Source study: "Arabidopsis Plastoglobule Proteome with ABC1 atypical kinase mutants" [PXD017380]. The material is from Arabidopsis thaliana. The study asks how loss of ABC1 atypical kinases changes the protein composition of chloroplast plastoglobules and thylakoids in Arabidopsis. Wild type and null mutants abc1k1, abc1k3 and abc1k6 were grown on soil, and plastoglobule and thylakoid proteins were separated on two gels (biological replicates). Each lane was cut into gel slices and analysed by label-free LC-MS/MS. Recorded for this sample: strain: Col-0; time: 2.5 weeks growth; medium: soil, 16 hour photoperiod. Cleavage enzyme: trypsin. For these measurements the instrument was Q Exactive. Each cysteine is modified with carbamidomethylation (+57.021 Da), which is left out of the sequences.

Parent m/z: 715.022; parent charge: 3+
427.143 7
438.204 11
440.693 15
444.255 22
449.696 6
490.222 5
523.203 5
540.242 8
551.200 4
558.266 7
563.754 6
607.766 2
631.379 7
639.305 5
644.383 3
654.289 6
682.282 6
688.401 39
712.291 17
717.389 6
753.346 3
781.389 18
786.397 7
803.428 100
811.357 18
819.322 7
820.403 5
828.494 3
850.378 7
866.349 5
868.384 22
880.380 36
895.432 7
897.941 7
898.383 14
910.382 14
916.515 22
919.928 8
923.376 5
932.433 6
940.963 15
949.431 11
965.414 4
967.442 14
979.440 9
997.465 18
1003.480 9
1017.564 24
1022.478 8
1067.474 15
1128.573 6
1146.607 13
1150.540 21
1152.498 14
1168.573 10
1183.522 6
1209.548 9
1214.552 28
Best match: FISPNEVSVETIDGGNTIVK plus an aluminium ion in place of three protons (+23.958 Da), site not determined
Probability correct: 0.40
Next best: n/a
Interpreted peaks: 803.43 is y8, 688.40 is y7, 880.38 is b8-18, 1017.56 is y10, 916.52 is y9, 811.36 is b7, 997.47 is b9, 712.29 is b6, 898.38 is b8, 1146.61 is y11, 1209.55 is b11-18, 979.44 is b9-18, 631.38 is y6, 786.40 is y8-17